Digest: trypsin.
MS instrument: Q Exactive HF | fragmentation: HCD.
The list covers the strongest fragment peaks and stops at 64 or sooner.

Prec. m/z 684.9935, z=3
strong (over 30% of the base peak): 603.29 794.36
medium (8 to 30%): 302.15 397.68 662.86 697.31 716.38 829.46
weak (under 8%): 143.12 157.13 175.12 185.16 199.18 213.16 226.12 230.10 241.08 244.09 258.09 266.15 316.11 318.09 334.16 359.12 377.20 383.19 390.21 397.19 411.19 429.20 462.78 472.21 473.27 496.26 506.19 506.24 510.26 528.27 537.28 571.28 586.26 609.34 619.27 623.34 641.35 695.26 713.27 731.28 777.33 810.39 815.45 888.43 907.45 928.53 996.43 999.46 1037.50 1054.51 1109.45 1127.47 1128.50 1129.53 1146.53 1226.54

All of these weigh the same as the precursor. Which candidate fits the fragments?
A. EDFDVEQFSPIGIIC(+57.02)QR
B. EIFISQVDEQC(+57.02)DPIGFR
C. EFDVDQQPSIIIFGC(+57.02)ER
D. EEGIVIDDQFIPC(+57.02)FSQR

D = EEGIVIDDQFIPC(+57.02)FSQR.

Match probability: 99%
Ions assigned: y1 +R 175.12 | y3 +SQ 390.21 | y4 +F 537.28 | y5 +C(+57.02) 697.31 | y6 +P 794.36 | y6²⁺ 397.68 | y7 +I 907.45 | y8 +F 1054.51 | b3 +EEG 316.11 | b4 +I 429.20 | b5 +V 528.27 | b6 +I 641.35 | b9 +DDQ 999.46 | b10 +F 1146.53 | y6-NH3 777.33 | b2-H2O 241.08 | b4-H2O 411.19 | b5-H2O 510.26 | b6-H2O 623.34 | int. IV-CO 185.16 | int. IV 213.16 | int. PC(+57.02)-CO 230.10 | int. DQ 244.09 | int. PC(+57.02) 258.09 | int. DDQ 359.12 | int. IDDQ 472.21 | int. DDQF 506.19